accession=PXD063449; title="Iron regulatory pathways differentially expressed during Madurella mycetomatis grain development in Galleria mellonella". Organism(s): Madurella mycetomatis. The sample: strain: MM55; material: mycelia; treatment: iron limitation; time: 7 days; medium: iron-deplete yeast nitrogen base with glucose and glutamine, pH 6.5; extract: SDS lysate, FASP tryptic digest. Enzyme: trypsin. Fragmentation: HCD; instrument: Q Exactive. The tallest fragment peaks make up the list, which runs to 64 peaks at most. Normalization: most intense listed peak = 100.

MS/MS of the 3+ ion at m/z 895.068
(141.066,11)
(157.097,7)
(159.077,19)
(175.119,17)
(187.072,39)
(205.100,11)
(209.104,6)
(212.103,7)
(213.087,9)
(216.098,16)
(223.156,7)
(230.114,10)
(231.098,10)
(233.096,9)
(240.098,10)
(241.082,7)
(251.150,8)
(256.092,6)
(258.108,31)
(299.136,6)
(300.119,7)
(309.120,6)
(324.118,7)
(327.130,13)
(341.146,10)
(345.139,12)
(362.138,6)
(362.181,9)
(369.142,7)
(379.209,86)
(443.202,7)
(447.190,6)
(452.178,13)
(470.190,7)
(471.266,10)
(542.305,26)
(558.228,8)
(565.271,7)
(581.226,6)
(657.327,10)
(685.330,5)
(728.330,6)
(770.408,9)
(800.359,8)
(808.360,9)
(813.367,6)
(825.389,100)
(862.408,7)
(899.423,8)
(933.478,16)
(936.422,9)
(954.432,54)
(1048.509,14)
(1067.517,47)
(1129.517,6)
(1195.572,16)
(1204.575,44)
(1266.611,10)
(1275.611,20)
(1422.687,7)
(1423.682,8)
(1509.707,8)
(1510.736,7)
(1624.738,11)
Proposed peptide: ADASQEQTEVDSFAHLEPYADGFR
Est. probability: 99%
Competing matches: none found
PTMs: none
Matched intensity: 69%
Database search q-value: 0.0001
Precursor neutral mass: 2682.182 Da
Residues the ladder does not order: A1-D2, Q5-E9, A20-D21, G22-F23
What each peak is:
(141.066,11) [?]
(157.097,7) [?]
(159.077,19) [a2]
(175.119,17) [y1]
(187.072,39) [b2]
(205.100,11) [?]
(209.104,6) [internal AH]
(212.103,7) [?]
(213.087,9) [internal TE-H2O]
(216.098,16) [internal SQ]
(223.156,7) [internal HL-CO]
(230.114,10) [a3]
(231.098,10) [internal TE]
(233.096,9) [?]
(240.098,10) [b3-H2O]
(241.082,7) [?]
(251.150,8) [internal HL]
(256.092,6) [?]
(258.108,31) [b3]
(299.136,6) [?]
(300.119,7) [?]
(309.120,6) [?]
(324.118,7) [?]
(327.130,13) [b4-H2O]
(341.146,10) [?]
(345.139,12) [b4]
(362.138,6) [?]
(362.181,9) [y3-NH3]
(369.142,7) [?]
(379.209,86) [y3]
(443.202,7) [internal SFAH]
(447.190,6) [internal PYAD]
(452.178,13) [?]
(470.190,7) [?]
(471.266,10) [?]
(542.305,26) [?]
(558.228,8) [?]
(565.271,7) [y5]
(581.226,6) [?]
(657.327,10) [?]
(685.330,5) [?]
(728.330,6) [y6]
(770.408,9) [?]
(800.359,8) [?]
(808.360,9) [y7-NH3]
(813.367,6) [?]
(825.389,100) [y7]
(862.408,7) [y15^2]
(899.423,8) [?]
(933.478,16) [?]
(936.422,9) [y8-H2O]
(954.432,54) [y8]
(1048.509,14) [?]
(1067.517,47) [y9]
(1129.517,6) [?]
(1195.572,16) [?]
(1204.575,44) [y10]
(1266.611,10) [?]
(1275.611,20) [y11]
(1422.687,7) [y12]
(1423.682,8) [y12 13C]
(1509.707,8) [y13]
(1510.736,7) [?]
(1624.738,11) [y14]